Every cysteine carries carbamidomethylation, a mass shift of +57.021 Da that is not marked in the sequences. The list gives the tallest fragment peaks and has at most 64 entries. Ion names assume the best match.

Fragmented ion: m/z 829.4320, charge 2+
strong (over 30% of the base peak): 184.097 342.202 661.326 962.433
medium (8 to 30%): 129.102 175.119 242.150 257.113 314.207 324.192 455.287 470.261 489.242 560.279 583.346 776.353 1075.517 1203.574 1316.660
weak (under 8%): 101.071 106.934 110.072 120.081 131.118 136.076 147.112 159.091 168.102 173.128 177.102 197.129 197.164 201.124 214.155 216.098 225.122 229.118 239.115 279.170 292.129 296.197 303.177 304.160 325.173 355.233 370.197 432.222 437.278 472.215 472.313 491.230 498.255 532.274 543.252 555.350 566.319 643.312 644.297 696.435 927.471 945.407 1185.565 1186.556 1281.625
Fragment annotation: [(101.071, "imm. Q"), (159.091, "imm. W"), (175.119, "y1"), (214.155, "LQ-CO internal"), (242.150, "LQ internal"), (304.160, "y2"), (314.207, "a2"), (324.192, "b2-H2O"), (325.173, "b2-NH3"), (342.202, "b2"), (355.233, "LQI internal"), (432.222, "y3"), (437.278, "b3-H2O"), (455.287, "b3"), (470.261, "K(+100.02)LQ internal"), (472.215, "y4-NH3"), (489.242, "y4"), (543.252, "y5-NH3"), (555.350, "a4"), (560.279, "y5"), (566.319, "b4-NH3"), (583.346, "b4"), (643.312, "y6-H2O"), (644.297, "y6-NH3"), (661.326, "y6"), (696.435, "b5"), (776.353, "y7"), (945.407, "y8-NH3"), (962.433, "y8"), (1075.517, "y9"), (1185.565, "y10-H2O"), (1186.556, "y10-NH3"), (1203.574, "y10"), (1316.660, "y11")]
Assignment: IK(+100.02)LQIWDTAGQER
P(correct): 0.90
Modifications: succinylation on K2
Elemental formula: C73H116N20O24
Mass error: +1.4 ppm
Explained intensity: 68%
Bond coverage: 11 of 12
Neutral mass: 1656.849 Da
Residues the ladder does not order: I1-K2

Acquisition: The specimen is from Mus musculus. Recorded for this sample: strain: C57BL/6; material: brain tissue; treatment: sham (saline injection); time: 3 days after surgery; extract: succinyllysine-enriched peptides. The proteins were cleaved with trypsin. The peptide ions were fragmented by HCD; the mass spectrometer was Q Exactive HF.